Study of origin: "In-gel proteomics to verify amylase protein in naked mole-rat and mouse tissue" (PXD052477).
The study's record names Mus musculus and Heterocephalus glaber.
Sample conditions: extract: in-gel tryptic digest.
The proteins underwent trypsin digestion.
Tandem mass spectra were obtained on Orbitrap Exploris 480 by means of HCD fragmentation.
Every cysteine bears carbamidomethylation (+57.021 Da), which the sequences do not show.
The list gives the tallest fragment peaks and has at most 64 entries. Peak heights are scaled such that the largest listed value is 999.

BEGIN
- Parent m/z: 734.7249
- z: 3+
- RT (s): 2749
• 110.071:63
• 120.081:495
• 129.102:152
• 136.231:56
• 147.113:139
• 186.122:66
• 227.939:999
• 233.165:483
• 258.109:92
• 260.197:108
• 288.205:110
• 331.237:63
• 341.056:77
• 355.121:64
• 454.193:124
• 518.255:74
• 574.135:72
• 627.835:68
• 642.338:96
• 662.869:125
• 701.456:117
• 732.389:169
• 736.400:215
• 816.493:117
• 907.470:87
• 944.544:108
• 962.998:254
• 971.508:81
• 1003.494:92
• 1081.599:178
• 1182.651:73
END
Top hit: FIQENVFAATHQN[+0.9840]GSLLAIK
Estimated probability: 0.95
Chemical formula: C100H156N26O30 | Monoisotopic mass: 2201.1481 Da | Share of listed intensity explained: 57% | Source protein: Uridine 5'-monophosphate synthase (UMPS, G5AQ72) | Position in protein: 200-219 | Species: Heterocephalus glaber | Precursor neutral mass: 2201.153 Da | Order taken from the database: F1-I2, N5-V6, G14-L17
Peak identities: 110.071 (immonium H), 120.081 (immonium F), 129.102 (y1-H2O), 147.113 (y1), 233.165 (a2), 258.109 (int QE), 260.197 (y2), 331.237 (y3), 518.255 (b4), 662.869 (y13²⁺), 701.456 (y7), 736.400 (y14²⁺), 816.493 (y8), 907.470 (y17²⁺), 944.544 (y9), 971.508 (y18²⁺), 1003.494 (b9-NH3), 1081.599 (y10), 1182.651 (y11)